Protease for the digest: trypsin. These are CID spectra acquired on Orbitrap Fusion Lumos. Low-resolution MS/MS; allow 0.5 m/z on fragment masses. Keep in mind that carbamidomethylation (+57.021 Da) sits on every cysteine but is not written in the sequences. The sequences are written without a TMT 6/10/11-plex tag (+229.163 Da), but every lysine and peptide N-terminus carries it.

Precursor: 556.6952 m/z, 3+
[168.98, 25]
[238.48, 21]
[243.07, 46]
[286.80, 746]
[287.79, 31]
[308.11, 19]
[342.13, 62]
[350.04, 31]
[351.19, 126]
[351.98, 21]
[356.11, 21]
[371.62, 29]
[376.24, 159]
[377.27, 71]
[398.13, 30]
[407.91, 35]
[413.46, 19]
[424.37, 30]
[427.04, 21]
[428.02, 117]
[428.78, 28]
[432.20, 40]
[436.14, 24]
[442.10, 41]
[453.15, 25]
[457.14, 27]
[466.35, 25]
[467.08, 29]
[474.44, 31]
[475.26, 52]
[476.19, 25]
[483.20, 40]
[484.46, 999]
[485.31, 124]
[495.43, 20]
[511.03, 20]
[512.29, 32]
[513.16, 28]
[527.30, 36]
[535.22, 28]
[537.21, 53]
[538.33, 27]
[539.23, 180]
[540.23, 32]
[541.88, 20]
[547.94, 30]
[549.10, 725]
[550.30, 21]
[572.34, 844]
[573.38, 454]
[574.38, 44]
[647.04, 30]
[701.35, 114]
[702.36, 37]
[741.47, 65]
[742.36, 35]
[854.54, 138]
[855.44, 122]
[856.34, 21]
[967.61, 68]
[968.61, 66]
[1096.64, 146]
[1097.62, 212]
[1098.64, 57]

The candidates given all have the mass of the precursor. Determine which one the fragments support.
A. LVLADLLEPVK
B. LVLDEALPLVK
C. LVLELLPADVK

Which one? A, LVLADLLEPVK. Matching b and y ions: 13 for A, 4 for B and 5 for C.

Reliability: very high, 99%
Marked peaks: y3^2+ = 286.80, y4^2+ = 351.19, y1 = 376.24, y5^2+ = 407.91, b2-H2O = 424.37, b6^2+ = 428.02, b7^2+ = 484.46, a3 = 527.30, b8^2+ = 549.10, y3 = 572.34, b10^2+ = 647.04, y4 = 701.35, y4 M+1 = 702.36, b5 = 741.47, b5 M+1 = 742.36, b6 = 854.54, b7 = 967.61, b8 = 1096.64